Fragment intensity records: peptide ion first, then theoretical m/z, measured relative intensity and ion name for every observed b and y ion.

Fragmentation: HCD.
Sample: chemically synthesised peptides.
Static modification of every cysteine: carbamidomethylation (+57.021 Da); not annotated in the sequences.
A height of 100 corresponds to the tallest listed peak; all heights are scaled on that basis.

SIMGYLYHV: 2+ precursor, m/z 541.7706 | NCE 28
118.086: 5 <y1>
201.123: 54 <b2>
255.145: 44 <y2>
418.208: 19 <y3>
441.713: 10 <y7^2>
531.293: 10 <y4>
694.356: 9 <y5>
751.377: 51 <y6>
882.418: 100 <y7>

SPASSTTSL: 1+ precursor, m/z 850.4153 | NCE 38
132.102: 3 <y1>
185.092: 76 <b2>
219.134: 12 <y2>
256.129: 100 <b3>
320.182: 3 <y3>
343.161: 44 <b4>
430.193: 6 <b5>
531.241: 1 <b6>
763.383: 1 <y8>

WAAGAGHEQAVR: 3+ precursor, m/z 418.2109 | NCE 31
175.119: 32 <y1>
258.124: 19 <b2>
274.187: 4 <y2>
345.224: 15 <y3>
370.196: 41 <y6^2>
398.707: 37 <y7^2>
434.225: 24 <y8^2>
462.736: 83 <y9^2>
473.283: 35 <y4>
498.254: 100 <y10^2>
533.773: 75 <y11^2>
602.326: 57 <y5>
739.385: 20 <y6>
796.406: 29 <y7>
867.443: 5 <y8>
924.465: 15 <y9>

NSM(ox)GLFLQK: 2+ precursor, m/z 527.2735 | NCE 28
147.113: 28 <y1>
202.082: 22 <b2>
275.171: 21 <y2>
324.708: 1 <y5^2>
349.118: 10 <b3>
353.218: 1 <y6^2>
388.255: 24 <y3>
406.139: 6 <b4>
426.736: 11 <y7^2>
470.252: 24 <y8^2>
535.324: 41 <y4>
648.408: 14 <y5>
666.292: 4 <b6>
705.429: 100 <y6>
779.376: 2 <b7>
852.465: 44 <y7>
907.434: 1 <b8>
939.497: 9 <y8>

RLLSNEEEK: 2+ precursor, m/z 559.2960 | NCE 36
147.113: 70 <y1>
270.192: 2 <b2>
276.155: 38 <y2>
357.201: 3 <b6^2>
383.277: 21 <b3>
405.198: 3 <y3>
470.309: 11 <b4>
534.241: 5 <y4>
584.352: 42 <b5>
713.394: 78 <b6>
735.316: 6 <y6>
842.437: 100 <b7>
848.400: 3 <y7>
961.484: 2 <y8>
971.479: 43 <b8>

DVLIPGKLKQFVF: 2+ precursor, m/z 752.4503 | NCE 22
166.086: 2 <y1>
215.103: 11 <b2>
265.155: 2 <y2>
328.187: 100 <b3>
412.223: 2 <y3>
441.271: 56 <b4>
532.319: 22 <y9^2>
538.324: 1 <b5>
540.282: 2 <y4>
588.861: 11 <y10^2>
620.377: 3 <b11^2>
645.403: 8 <y11^2>
668.377: 2 <y5>
669.911: 13 <b12^2>
694.937: 3 <y12^2>
781.461: 2 <y6>
836.524: 1 <b8>
909.556: 1 <y7>
964.619: 2 <b9>
966.577: 1 <y8>
1063.630: 69 <y9>
1092.678: 2 <b10>
1176.714: 3 <y10>
1239.746: 1 <b11>

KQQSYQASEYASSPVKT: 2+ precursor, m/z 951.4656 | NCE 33
248.160: 100 <y2>
257.161: 29 <b2>
347.229: 6 <y3>
385.219: 25 <b3>
444.282: 85 <y4>
461.225: 2 <b8^2>
472.251: 10 <b4>
525.746: 6 <b9^2>
531.314: 28 <y5>
618.346: 21 <y6>
635.315: 19 <b5>
642.796: 8 <b11^2>
686.312: 3 <b12^2>
689.383: 19 <y7>
729.828: 1 <b13^2>
763.373: 16 <b6>
778.355: 1 <b14^2>
827.889: 1 <b15^2>
834.410: 20 <b7>
852.446: 22 <y8>
887.418: 7 <y16^2>
891.936: 3 <b16^2>
921.442: 9 <b8>
981.489: 8 <y9>
1050.485: 25 <b9>
1068.521: 25 <y10>
1139.558: 30 <y11>
1213.548: 10 <b10>
1267.616: 17 <y12>
1284.585: 9 <b11>
1371.618: 5 <b12>
1430.680: 9 <y13>
1458.650: 8 <b13>
1517.712: 7 <y14>
1645.770: 1 <y15>

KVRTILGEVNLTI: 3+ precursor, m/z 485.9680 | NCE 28
132.102: 31 <y1>
228.171: 1 <b2>
233.150: 27 <y2>
299.705: 1 <b5^2>
346.234: 1 <y3>
356.247: 2 <b6^2>
384.272: 1 <b3>
384.758: 1 <b7^2>
449.279: 14 <b8^2>
485.319: 3 <b4>
498.814: 22 <b9^2>
555.835: 100 <b10^2>
612.377: 39 <b11^2>
662.901: 13 <b12^2>
711.488: 3 <b6>
768.509: 1 <b7>
897.552: 4 <b8>
996.620: 4 <b9>
1110.663: 5 <b10>
1223.747: 1 <b11>

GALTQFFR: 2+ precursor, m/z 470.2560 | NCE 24
129.066: 10 <b2>
175.119: 8 <y1>
242.150: 20 <b3>
299.161: 3 <y4^2>
322.187: 11 <y2>
343.198: 14 <b4>
349.685: 11 <y5^2>
406.227: 23 <y6^2>
441.745: 1 <y7^2>
469.256: 35 <y3>
471.256: 2 <b5>
597.314: 58 <y4>
618.325: 1 <b6>
698.362: 100 <y5>
765.393: 1 <b7>
811.446: 21 <y6>

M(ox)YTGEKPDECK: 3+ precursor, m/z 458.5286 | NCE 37
147.113: 20 <y1>
307.143: 56 <y2>
311.106: 11 <b2>
324.637: 26 <y5^2>
388.684: 6 <y6^2>
412.154: 2 <b3>
436.186: 22 <y3>
453.205: 2 <y7^2>
481.716: 12 <y8^2>
532.240: 11 <y9^2>
534.221: 9 <b9^2>
551.213: 33 <y4>
648.266: 100 <y5>
776.361: 10 <y6>
905.403: 3 <y7>
962.425: 5 <y8>

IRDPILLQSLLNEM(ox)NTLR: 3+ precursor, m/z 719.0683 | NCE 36
175.119: 22 <y1>
270.192: 3 <b2>
288.203: 10 <y2>
298.182: 2 <b5^2>
354.724: 7 <b6^2>
385.219: 14 <b3>
389.251: 6 <y3>
411.266: 5 <b7^2>
475.295: 2 <b8^2>
482.272: 3 <b4>
503.294: 10 <y4>
518.811: 7 <b9^2>
595.356: 43 <b5>
650.329: 12 <y5>
708.440: 100 <b6>
779.372: 12 <y6>
821.524: 51 <b7>
893.415: 31 <y7>
943.506: 20 <y16^2>
949.583: 12 <b8>
1006.499: 20 <y8>
1036.615: 19 <b9>
1119.583: 4 <y9>
1149.699: 9 <b10>
1206.615: 7 <y10>
1334.673: 2 <y11>

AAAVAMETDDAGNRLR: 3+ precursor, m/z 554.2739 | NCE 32
143.081: 18 <b2>
175.119: 4 <y1>
214.119: 25 <b3>
288.203: 1 <y2>
313.187: 5 <b4>
343.706: 16 <y6^2>
384.224: 2 <b5>
401.220: 12 <y7^2>
458.733: 1 <y8^2>
509.257: 9 <y9^2>
573.779: 15 <y10^2>
615.369: 1 <y5>
639.299: 39 <y11^2>
674.817: 100 <y12^2>
686.406: 5 <y6>
724.352: 29 <y13^2>
759.870: 34 <y14^2>
795.389: 4 <y15^2>
801.433: 1 <y7>
916.460: 1 <y8>
1146.550: 1 <y10>

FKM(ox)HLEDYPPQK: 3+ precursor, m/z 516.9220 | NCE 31
147.113: 55 <y1>
235.142: 16 <y4^2>
275.171: 9 <y2>
276.171: 12 <b2>
280.636: 7 <b4^2>
337.178: 20 <b5^2>
372.224: 27 <y3>
401.699: 17 <b6^2>
423.206: 5 <b3>
459.213: 34 <b7^2>
469.277: 100 <y4>
495.251: 13 <y8^2>
540.745: 62 <b8^2>
560.265: 25 <b4>
563.780: 9 <y9^2>
589.271: 27 <b9^2>
632.340: 42 <y5>
637.298: 32 <y10^2>
637.797: 22 <b10^2>
673.349: 10 <b5>
701.345: 24 <y11^2>
701.827: 20 <b11^2>
747.367: 38 <y6>
876.410: 25 <y7>
917.419: 7 <b7>
989.494: 8 <y8>
1080.482: 17 <b8>
1126.553: 4 <y9>